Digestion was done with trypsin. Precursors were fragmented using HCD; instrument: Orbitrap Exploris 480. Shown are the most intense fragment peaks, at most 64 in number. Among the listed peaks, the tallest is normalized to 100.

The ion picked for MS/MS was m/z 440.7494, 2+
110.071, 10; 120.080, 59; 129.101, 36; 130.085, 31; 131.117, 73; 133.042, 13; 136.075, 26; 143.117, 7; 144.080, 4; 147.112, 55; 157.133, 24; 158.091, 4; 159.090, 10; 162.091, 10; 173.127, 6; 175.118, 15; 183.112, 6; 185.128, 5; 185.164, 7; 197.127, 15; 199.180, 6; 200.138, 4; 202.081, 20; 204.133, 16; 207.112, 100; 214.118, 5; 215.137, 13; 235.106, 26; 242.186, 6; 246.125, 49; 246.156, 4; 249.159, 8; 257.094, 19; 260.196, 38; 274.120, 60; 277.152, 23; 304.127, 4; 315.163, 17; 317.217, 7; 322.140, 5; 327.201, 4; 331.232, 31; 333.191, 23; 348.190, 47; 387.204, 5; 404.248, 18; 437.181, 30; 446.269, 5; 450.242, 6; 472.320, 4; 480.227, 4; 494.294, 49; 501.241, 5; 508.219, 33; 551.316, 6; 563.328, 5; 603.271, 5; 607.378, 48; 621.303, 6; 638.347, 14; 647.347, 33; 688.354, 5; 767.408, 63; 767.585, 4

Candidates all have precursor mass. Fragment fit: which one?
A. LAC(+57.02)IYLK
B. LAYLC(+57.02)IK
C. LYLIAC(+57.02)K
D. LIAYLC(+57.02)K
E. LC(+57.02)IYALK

LC(+57.02)IYALK, option E. b and y ion matches: 5 for A, 6 for B, 3 for C, 2 for D and 9 for E.

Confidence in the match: 99%
Matched peaks:
- 147.11: y1
- 260.20: y2
- 331.23: y3
- 494.29: y4
- 607.38: y5
- 767.41: y6
- 274.12: b2
- 387.20: b3
- 621.30: b5
- 129.10: y1-H2O
- 130.09: y1-NH3
- 242.19: y2-H2O
- 246.13: a2
- 348.19: int(IYA)
- 437.18: int(C(+57.02)IY)
- 508.22: int(C(+57.02)IYA)
- 133.04: imm C(cam)
- 136.08: imm Y